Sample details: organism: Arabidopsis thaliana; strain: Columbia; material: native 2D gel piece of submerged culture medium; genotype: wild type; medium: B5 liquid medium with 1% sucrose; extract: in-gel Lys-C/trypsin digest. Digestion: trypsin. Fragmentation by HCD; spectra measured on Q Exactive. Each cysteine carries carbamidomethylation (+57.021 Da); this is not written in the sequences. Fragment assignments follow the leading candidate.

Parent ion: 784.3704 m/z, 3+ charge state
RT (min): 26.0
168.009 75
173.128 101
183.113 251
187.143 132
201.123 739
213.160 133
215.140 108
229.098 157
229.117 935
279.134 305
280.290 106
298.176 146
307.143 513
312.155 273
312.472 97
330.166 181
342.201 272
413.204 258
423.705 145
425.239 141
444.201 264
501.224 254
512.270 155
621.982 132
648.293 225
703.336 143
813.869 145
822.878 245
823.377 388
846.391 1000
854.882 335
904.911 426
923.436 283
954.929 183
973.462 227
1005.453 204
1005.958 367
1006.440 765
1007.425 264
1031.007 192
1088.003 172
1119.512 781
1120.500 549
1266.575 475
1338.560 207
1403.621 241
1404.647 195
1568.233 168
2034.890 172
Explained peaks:
mz,ion
307.14,y2 +CK
444.20,y3 +H
501.22,y4 +G
648.29,y5 +F
846.39,y7 +PT
423.71,y7++
1006.44,y8 +C
1119.51,y9 +L
1266.58,y10 +F
1403.62,y11 +H
854.88,y14++ +GTM(ox)
954.93,y16++ +TV
1005.45,y17++ +T
229.12,b2 +ID
342.20,b3 +L
822.88,y14-CH4SO++
425.24,b4-H2O
201.12,a2
187.14,LT-CO internal
215.14,LT internal
312.16,DLT-H2O internal
330.17,DLT internal
823.38,y14-CH4SO++ 13C
1005.96,y17++ 13C
Best hit: IDLTTVGTM(ox)HFLCPTFGHCK
Certainty: 99%
Runners-up: none
Modified residues: oxidation on M9
Chemical formula: C103H159N27O30S3
Calculated monoisotopic mass: 2350.0908 Da
Backbone bonds with an ion: 13 of 19
Neutral mass: 2350.089 Da
Order not shown by the fragments: I1-D2, T5-V6, G7-M9, P14-T15, C19-K20